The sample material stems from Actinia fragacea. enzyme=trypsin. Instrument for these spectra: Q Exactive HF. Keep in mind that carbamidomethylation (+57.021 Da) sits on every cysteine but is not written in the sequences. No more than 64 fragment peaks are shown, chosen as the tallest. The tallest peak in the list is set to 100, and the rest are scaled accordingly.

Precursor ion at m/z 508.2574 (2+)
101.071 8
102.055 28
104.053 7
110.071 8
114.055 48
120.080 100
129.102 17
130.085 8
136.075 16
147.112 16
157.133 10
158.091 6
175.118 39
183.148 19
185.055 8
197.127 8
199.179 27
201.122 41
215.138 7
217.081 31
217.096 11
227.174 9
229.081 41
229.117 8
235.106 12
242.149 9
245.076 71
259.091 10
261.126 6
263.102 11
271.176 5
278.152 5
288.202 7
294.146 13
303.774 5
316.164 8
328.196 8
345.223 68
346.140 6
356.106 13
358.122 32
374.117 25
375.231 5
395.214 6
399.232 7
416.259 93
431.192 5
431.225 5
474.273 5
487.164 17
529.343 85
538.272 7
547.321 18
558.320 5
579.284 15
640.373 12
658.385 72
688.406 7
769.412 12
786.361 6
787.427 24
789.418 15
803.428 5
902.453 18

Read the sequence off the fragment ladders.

Precursor at m/z 508.2574 and 2+, hence neutral mass 1014.500 Da.

y ions read from the C-terminal end; the starting point is water plus a proton (19.018):
y1 175.118: +156.100 = R
y2 288.202: +113.084 = L/I
y3 345.223: +57.021 = G
y4 416.259: +71.036 = A
y5 529.343: +113.084 = L/I
y6 658.385: +129.042 = E
y7 787.427: +129.042 = E
y8 902.453: +115.026 = D
From the final y ion to the full peptide (MH+): 113.05 = A with the terminal +42.01

With a proton (1.007) as the starting point, the b ladder from the N-terminus reads:
b1 114.055: +113.048 = A with the terminal +42.01
b2 229.081: +115.026 = D
b3 358.122: +129.041 = E
b4 487.164: +129.042 = E

The peptide assignment is (+42.01)-ADEELAGLR, for which the calculated mass is 1014.498 Da. The steps do not tell L from I, so the letters chosen there are not shown by the ladders.

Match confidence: 99%
Fragment annotation:
102.055  Imm-E
114.055  b1
158.091  y1-NH3
175.118  y1
217.081  internal-DE-CO
229.081  b2
242.149  internal-LAG
245.076  internal-DE
259.091  internal-EE
271.176  y2-NH3
288.202  y2
328.196  y3-NH3
345.223  y3
356.106  internal-DEE-H2O
358.122  b3
374.117  internal-DEE
399.232  y4-NH3
416.259  y4
487.164  b4
529.343  y5
640.373  y6-H2O
658.385  y6
769.412  y7-H2O
787.427  y7
902.453  y8